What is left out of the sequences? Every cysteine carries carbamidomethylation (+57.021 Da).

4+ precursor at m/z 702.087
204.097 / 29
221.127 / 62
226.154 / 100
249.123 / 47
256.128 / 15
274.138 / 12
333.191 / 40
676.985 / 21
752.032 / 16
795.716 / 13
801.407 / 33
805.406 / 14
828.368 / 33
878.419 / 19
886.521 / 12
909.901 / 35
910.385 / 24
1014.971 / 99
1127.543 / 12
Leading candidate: TATFMPKPLYGDNGSGMHVHMSIWK
Estimated probability: 0.45
Other candidates: TATFMPKPLYGDNGSGMHVHMSLWK (0.45)
Mass alone cannot separate the I and L versions.
Observed mass: 2804.319 Da
Labelled peaks for the first candidate: 221.127 int(TF-CO), 226.154 int(PK), 249.123 int(TF), 256.128 b3-H2O, 274.138 b3, 333.191 y2, 676.985 y18^3, 752.032 y20^3, 795.716 y21^3, 801.407 y6, 828.368 y15^2, 878.419 y23^3, 909.901 y16^2, 1014.971 y18^2, 1127.543 y20^2

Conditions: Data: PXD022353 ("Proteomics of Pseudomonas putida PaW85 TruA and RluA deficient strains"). Biological source: Pseudomonas putida KT2440. Digested with trypsin. Data were collected on LTQ Orbitrap XL.